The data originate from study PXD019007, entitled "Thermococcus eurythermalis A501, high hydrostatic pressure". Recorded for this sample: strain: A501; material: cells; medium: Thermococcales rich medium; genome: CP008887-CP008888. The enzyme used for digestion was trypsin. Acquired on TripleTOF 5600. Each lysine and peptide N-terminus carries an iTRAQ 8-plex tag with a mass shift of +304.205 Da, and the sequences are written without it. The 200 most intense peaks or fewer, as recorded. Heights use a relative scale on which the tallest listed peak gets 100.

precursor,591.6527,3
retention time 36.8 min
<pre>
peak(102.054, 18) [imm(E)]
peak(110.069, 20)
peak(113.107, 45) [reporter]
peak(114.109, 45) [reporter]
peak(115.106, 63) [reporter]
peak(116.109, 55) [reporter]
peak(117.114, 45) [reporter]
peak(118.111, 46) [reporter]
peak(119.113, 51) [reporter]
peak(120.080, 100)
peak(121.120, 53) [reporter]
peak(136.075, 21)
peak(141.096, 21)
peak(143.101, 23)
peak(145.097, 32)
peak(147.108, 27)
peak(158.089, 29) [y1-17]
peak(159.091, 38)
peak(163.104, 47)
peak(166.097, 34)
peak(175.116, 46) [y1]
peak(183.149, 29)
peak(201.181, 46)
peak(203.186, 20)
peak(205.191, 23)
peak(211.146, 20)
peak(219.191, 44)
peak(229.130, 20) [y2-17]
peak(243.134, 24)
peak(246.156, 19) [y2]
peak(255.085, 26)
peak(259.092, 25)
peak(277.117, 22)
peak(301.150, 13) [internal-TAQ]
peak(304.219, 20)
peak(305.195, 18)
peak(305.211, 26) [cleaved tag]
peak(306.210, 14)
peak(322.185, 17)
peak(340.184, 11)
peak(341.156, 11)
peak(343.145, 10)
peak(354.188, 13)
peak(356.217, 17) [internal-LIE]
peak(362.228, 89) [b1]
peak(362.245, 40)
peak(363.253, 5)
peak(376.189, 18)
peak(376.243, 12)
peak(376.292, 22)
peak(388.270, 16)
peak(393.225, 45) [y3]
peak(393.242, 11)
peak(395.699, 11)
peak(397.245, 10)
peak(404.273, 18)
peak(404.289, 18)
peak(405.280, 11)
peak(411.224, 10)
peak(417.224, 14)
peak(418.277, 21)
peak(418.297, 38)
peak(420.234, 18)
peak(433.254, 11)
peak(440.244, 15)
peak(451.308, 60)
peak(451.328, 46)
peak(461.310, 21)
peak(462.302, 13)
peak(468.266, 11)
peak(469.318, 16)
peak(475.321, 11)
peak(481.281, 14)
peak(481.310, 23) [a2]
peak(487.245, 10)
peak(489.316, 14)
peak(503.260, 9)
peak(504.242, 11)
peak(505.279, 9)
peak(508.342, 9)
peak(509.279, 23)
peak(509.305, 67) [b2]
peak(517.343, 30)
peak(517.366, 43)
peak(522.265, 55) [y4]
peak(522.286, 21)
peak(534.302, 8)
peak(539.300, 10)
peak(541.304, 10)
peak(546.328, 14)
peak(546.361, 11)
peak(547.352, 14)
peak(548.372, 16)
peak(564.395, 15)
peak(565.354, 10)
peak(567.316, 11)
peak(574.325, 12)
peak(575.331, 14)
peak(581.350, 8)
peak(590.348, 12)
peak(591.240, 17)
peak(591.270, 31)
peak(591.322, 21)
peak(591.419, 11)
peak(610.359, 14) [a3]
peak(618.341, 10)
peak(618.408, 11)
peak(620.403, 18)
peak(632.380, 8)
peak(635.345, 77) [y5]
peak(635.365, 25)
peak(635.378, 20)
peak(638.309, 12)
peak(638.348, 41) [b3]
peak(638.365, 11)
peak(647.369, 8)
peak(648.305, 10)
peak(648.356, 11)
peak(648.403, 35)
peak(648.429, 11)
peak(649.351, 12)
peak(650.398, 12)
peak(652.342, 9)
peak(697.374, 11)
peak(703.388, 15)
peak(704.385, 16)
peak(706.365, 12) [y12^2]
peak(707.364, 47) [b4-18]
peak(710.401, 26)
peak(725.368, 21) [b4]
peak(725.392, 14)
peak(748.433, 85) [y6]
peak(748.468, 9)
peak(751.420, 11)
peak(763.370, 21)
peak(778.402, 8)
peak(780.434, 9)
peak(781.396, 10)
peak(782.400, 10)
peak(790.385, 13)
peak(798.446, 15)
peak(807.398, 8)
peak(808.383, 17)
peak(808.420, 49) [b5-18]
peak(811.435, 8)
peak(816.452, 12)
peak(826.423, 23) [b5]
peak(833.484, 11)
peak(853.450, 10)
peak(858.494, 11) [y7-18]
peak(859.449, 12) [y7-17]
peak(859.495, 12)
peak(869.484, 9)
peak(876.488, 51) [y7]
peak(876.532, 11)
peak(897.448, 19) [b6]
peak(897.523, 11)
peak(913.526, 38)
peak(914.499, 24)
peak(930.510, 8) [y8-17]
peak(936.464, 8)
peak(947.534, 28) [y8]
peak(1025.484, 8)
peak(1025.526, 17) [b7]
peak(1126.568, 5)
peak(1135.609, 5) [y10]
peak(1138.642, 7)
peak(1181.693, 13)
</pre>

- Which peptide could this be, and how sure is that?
  GFESTAQLIEFAR (near certain)

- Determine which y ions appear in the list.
  y1, y2, y3, y4, y5, y6, y7, y8, y10 and y12.

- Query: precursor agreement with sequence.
  Error in ppm: -2.8 (calculated m/z 591.6543).

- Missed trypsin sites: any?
  Missed cleavages: none.